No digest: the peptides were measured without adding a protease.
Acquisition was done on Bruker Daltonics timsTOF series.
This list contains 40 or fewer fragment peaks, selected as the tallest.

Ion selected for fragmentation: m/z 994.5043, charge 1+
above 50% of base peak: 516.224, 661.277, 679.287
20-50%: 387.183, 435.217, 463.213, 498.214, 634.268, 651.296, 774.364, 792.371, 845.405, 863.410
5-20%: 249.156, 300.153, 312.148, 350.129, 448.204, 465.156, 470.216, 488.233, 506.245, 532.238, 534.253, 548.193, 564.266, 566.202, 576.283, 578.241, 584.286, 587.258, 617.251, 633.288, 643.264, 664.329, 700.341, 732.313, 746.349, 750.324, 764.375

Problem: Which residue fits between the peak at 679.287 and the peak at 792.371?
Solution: Spacing 113.084 -> leucine or isoleucine (L/I), residue mass 113.084.

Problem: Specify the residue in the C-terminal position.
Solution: Leucine or isoleucine, written L/I.

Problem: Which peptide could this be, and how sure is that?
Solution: DTIGEYIAL, 0.99

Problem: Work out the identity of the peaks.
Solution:
* 387.18 = b4
* 516.22 = b5
* 679.29 = b6
* 792.37 = b7
* 863.41 = b8
* 498.21 = b5-H2O
* 661.28 = b6-H2O
* 774.36 = b7-H2O
* 845.41 = b8-H2O
* 488.23 = a5
* 651.30 = a6
* 764.38 = a7
* 300.15 = IGE internal
* 350.13 = GEY internal
* 463.21 = IGEY internal

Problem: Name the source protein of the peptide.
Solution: Golgin subfamily A member 2 (GOLGA2, Q08379), residues 841 to 849.